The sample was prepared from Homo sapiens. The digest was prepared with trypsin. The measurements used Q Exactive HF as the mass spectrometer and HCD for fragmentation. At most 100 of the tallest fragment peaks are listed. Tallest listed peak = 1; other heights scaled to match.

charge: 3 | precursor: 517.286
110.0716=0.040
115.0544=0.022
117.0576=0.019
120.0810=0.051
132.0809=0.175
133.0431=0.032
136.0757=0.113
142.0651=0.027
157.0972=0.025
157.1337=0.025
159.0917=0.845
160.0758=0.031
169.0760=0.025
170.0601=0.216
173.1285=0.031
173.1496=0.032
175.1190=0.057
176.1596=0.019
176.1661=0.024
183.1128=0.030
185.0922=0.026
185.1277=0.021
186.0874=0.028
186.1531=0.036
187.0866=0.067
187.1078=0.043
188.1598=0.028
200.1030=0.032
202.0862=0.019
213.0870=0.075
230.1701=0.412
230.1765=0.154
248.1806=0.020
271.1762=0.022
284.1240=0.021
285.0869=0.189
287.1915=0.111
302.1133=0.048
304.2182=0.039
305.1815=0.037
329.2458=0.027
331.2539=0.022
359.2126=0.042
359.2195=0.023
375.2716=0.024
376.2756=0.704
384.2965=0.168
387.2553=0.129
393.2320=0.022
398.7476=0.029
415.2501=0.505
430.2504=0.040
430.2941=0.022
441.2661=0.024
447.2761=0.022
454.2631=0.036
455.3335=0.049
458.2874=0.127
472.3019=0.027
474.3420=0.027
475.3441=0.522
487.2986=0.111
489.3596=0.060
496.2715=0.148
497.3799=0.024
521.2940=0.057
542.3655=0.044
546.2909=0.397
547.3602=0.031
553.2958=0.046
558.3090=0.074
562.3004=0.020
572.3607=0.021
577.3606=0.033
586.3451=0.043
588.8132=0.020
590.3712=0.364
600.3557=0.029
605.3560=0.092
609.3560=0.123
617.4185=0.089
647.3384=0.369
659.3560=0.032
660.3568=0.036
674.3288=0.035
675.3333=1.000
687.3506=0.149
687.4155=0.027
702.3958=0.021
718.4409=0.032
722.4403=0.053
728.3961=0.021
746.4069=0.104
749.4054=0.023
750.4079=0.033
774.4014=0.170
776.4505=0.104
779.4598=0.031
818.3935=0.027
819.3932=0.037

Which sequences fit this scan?
(tmt)-GQMEVWDVK(tmt) [99%]

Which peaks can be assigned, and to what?
159.0917: Imm-W
230.1701: cleaved tag
287.1915: b1
302.1133: int WD
376.2756: y1
387.2553: a2
415.2501: b2
475.3441: y2
546.2909: b3
572.3607: y3-H2O
590.3712: y3
647.3384: a4
675.3333: b4
746.4069: a5
774.4014: b5
776.4505: y4